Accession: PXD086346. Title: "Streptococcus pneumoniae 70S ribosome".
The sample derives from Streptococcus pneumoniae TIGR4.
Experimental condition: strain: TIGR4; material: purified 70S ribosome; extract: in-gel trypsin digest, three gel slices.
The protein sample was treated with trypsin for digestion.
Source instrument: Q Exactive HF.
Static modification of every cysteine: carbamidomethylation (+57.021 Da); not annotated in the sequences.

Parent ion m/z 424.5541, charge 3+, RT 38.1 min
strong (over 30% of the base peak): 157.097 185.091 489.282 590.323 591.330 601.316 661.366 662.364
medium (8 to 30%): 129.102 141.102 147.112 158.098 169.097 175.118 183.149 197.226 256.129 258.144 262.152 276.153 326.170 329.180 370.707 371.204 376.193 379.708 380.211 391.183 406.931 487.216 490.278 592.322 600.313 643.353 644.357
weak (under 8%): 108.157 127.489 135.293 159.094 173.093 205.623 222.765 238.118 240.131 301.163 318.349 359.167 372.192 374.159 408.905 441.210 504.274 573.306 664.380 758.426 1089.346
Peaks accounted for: y1 at 147.11 | y2 at 276.15 | y3 at 391.18 | y4 at 504.27 | y5 at 601.32 | y5++ at 301.16 | b4 at 372.19 | b5 at 487.22 | y1-H2O at 129.10 | y2-H2O at 258.14 | y3-NH3 at 374.16
Best hit: DKAGDIAPIDEK [probable]
Modified residues: none; Elemental formula: C54H90N14O21; Matched intensity: 15%; Source protein: P-type Ca(2+) transporter (SP_1551, A0A0H2UQU8); Species: Streptococcus pneumoniae; Neutral mass: 1270.640 Da; Order taken from the database: D1-G4, I6-A7